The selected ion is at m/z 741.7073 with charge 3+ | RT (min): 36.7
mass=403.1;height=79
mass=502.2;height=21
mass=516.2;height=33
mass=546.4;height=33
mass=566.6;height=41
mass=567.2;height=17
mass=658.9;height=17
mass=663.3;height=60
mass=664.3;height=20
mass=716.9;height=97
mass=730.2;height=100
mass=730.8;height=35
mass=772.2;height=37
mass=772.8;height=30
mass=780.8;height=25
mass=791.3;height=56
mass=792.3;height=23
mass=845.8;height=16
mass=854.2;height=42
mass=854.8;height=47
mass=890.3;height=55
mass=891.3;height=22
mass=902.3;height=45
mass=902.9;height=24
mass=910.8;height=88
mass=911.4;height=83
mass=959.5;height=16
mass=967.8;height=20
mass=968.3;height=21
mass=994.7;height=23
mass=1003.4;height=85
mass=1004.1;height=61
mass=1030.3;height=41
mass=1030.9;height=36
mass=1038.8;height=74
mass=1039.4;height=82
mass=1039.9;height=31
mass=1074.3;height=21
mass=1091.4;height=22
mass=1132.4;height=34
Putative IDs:
1) SPRFCQFPQEIVLQM[+15.9949]VER [90%]
Cleavages seen: 5 of 17 | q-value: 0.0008 | Protein: Centrosomal protein of 104 kDa (CEP104, O60308) | Order not shown by the fragments: S1-Q9, L13-M15, V16-R18
Peak assignments:
mz,ion
403.1,y3
502.2,y8²⁺
546.4,b9²⁺
566.6,y9²⁺
716.9,b12²⁺
791.3,y6
792.3,y6 iso1
890.3,y7
891.3,y7 iso1
910.8,b15²⁺
1003.4,y8
1074.3,b9-NH3
1091.4,b9
1132.4,y9

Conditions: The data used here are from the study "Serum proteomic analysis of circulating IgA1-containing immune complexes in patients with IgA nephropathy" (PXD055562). Material from Homo sapiens was analysed. Protease: trypsin. Measurements were performed with LTQ Orbitrap Velos as the instrument. Fragments were measured at unit resolution, so match them within 0.5 m/z.